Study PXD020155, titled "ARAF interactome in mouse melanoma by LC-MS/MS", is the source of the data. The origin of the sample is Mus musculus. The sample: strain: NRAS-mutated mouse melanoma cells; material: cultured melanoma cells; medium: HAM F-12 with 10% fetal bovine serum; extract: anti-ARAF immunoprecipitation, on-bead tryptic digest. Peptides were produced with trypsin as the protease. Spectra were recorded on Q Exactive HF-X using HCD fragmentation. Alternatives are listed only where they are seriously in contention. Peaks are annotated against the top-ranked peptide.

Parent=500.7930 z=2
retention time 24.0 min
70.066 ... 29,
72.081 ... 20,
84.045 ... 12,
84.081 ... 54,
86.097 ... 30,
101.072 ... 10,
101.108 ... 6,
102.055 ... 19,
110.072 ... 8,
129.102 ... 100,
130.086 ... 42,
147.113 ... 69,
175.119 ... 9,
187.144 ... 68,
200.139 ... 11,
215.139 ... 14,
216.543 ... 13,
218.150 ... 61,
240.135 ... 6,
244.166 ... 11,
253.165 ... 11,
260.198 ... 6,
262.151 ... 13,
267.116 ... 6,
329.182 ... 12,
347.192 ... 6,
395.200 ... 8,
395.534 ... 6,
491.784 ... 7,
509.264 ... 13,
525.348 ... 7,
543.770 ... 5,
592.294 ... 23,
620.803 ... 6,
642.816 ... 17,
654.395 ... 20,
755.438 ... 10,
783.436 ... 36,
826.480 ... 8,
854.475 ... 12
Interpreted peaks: 147.113 y1 +K, 218.150 y2 +A, 347.192 y3 +E, 525.348 b5, 654.395 b6 +E, 783.436 b7 +E, 854.475 b8 +A, 129.102 y1-H2O, 130.086 y1-NH3, 200.139 y2-H2O, 329.182 y3-H2O, 253.165 b2-NH3, 755.438 a7, 826.480 a8, 491.784 precursor-H2O^2+, 84.045 immonium E-H2O, 84.081 immonium K-NH3, 86.097 immonium L/I, 101.108 immonium K, 102.055 immonium E
Proposed peptide: LRALAEEAK (confident, 99%)
Bonds covered: 4 of 8; Species: Mus musculus; Residues whose order the peaks leave open: L1-A5